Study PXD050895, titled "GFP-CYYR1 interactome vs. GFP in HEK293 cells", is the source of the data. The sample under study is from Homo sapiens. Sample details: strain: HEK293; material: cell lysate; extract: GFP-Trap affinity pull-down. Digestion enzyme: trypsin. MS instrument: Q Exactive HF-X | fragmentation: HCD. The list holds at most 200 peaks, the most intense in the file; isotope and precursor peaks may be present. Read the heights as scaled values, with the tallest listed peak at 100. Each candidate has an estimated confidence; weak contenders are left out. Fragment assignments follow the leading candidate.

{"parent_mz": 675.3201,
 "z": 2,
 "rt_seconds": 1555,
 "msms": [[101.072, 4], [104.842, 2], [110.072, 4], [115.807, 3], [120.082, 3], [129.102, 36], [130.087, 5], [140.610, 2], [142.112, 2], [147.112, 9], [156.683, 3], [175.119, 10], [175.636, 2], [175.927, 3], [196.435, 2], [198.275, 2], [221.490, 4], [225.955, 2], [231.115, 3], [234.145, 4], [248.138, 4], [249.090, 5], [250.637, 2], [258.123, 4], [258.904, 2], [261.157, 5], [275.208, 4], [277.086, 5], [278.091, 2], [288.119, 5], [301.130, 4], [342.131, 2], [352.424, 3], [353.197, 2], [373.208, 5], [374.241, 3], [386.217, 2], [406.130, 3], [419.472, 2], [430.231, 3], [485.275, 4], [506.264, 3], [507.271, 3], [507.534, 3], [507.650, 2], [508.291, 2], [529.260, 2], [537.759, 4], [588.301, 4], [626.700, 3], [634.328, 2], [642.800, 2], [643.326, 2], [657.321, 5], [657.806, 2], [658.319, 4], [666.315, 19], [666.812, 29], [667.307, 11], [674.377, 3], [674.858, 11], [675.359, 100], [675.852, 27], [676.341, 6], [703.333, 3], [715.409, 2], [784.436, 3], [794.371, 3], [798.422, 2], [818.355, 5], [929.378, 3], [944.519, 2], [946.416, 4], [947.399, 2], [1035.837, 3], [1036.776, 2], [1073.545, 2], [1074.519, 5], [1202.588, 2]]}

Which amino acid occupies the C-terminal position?
Lysine [K].

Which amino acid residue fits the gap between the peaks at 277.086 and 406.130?
It works out to 129.044, which fits glutamate (E) (residue mass 129.043).

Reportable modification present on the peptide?
Yes. Modification list: oxidation on M1.

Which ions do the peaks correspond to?
ion	m/z
y1 +K	147.11
y2 +N	261.16
y3 +L	374.24
y6 +NVQ	715.41
y8 +TQ	944.52
y9 +E	1073.55
y10 +E	1202.59
b2 +M[Oxidation]E	277.09
b3 +E	406.13
y1-18	129.10
y1-17	130.09
y4-17	485.28
b3-64	342.13
a2	249.09
parent-64^2+	643.33
parent-18^2+	666.32
parent-17^2+	666.81
imm(Q)	101.07
b2 isotope	278.09

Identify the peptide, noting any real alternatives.
M[Oxidation]EETQNVQLNK
Match probability: 99%